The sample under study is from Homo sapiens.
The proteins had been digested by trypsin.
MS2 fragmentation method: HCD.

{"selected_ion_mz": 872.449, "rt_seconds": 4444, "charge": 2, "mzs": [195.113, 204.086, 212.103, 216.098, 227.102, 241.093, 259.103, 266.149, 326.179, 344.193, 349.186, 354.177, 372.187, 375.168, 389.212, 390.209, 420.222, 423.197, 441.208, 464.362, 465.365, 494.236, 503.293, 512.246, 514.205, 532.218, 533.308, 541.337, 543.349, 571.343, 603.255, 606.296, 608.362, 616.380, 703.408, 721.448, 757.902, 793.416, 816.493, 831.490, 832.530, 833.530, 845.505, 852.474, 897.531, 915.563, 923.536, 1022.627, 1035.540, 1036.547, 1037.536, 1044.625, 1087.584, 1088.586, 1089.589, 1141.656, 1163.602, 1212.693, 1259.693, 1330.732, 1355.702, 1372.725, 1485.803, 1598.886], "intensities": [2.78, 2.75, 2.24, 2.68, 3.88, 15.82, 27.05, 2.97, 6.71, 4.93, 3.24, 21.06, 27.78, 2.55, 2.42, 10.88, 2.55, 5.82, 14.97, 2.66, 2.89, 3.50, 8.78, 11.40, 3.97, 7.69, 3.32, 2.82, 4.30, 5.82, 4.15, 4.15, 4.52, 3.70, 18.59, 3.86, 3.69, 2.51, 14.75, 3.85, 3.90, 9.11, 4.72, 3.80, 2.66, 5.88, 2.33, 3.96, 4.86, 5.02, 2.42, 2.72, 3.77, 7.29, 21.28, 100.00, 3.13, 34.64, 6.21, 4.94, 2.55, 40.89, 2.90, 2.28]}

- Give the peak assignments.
  y3 +NTR at 390.209, y4 +I at 503.293, y5 +L at 616.380, y6 +S at 703.408, y7 +I at 816.493, y8 +V at 915.563, y10 +PE at 1141.656, y11 +A at 1212.693, y12 +C[+57.0215] at 1372.725, y13 +L at 1485.803, b2 +[+43.0058]-NT at 259.103, b3 +L at 372.187, b4 +C[+57.0215] at 532.218, b5 +A at 603.255, y12-NH3 at 1355.702, b2-H2O at 241.093, b3-H2O at 354.177, b4-H2O at 514.205, a3 at 344.193, int(NT) at 216.098, int(PE) at 227.102, int(TLC[+57.0215]) at 375.168

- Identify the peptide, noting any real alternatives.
  [+43.0058]-NTLC[+57.0215]APEVISLINTR
Certainty: highly likely, 90%

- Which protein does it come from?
  FAS-associated factor 2 (FAF2, Q96CS3), residues 191 to 205.

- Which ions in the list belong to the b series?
  b2, b3, b4 and b5.

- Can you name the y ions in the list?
  y3, y4, y5, y6, y7, y8, y10, y11, y12 and y13.